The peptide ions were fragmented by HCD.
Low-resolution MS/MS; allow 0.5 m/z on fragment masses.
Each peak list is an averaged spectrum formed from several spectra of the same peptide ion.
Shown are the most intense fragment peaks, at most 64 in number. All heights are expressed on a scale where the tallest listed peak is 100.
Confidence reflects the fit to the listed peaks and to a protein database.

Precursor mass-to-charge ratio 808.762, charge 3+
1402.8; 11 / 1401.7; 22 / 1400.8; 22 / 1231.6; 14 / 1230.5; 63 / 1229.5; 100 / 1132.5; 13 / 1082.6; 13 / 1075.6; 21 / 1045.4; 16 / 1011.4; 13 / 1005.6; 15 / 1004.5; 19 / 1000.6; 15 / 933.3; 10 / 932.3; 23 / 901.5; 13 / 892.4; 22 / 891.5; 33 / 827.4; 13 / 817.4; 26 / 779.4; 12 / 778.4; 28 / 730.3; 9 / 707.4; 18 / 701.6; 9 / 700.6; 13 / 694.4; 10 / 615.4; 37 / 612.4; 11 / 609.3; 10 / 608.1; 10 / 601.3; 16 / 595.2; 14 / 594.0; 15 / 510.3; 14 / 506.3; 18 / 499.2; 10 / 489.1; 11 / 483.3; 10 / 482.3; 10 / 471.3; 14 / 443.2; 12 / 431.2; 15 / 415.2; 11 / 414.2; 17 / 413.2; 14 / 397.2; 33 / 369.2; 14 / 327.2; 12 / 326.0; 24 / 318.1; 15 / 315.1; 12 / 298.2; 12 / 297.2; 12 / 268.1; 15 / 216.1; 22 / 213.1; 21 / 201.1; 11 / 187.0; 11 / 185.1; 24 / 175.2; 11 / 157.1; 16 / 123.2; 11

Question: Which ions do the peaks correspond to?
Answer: 175.2 = y1 | 431.2 = y3 | 216.1 = y3++ | 601.3 = y5 | 730.3 = y6 | 817.4 = y7 | 932.3 = y8 | 1045.4 = y9 | 1132.5 = y10 | 1229.5 = y11 | 615.4 = y11++ | 707.4 = y13++ | 315.1 = b3 | 499.2 = b5 | 827.4 = b8 | 1011.4 = b10 | 1082.6 = b11 | 157.1 = y1-H2O | 413.2 = y3-H2O | 297.2 = b3-H2O | 414.2 = y3-NH3 or b8++ | 933.3 = y8 iso1 | 1230.5 = y11 iso1

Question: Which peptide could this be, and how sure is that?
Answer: NSIALEQALAAIPSIDSEAVQQR, high

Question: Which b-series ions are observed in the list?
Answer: b3, b5, b8, b10 and b11.

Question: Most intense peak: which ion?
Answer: The ion at m/z 1229.5 is y11, corresponding to the last 11 residues (PSIDSEAVQQR), charge 1+.

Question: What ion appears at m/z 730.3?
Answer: The m/z 730.3 peak is y6, meaning the last 6 residues (EAVQQR), charge 1+.